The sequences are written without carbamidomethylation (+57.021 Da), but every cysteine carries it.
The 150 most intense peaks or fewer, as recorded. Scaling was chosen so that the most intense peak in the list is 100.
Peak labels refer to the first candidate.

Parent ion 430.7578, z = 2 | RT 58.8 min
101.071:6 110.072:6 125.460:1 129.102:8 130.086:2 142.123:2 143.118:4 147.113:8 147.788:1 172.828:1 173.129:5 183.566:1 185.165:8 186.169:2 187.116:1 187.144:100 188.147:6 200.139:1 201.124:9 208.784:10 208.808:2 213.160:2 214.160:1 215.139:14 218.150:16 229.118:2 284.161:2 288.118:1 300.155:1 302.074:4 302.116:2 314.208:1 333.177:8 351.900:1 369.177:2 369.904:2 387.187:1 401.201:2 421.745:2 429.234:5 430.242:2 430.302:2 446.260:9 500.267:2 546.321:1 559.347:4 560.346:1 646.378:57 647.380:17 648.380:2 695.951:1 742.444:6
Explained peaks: 147.113 = y1 +K, 218.150 = y2 +A, 333.177 = y3 +D, 446.260 = y4 +I, 559.347 = y5 +I, 646.378 = y6 +S, 215.139 = b2 +TI, 129.102 = y1-H2O, 130.086 = y1-NH3, 200.139 = y2-H2O, 201.124 = y2-NH3, 284.161 = b3-H2O, 187.144 = a2, 229.118 = int(ID), 300.155 = int(IDA), 188.147 = a2 13C, 560.346 = y5 13C, 647.380 = y6 13C, 648.380 = y6 13C2
Leading candidate: TISIIDAK (confidence 99%)
Modified residues: none
Formula: C38H69N9O13
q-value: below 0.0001
Measured neutral mass: 859.501 Da
Stretches of unproven order: T1-I2
Looks chimeric with: LVTDALVK [z=2] - 213.160 = b2, 314.208 = b3, 429.234 = b4, 430.302 = y4, 500.267 = b5

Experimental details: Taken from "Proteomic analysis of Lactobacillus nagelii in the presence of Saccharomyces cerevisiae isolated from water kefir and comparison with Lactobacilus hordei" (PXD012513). Digestion enzyme: trypsin. Mass spectrometer: Q Exactive HF. Fragmentation method: HCD.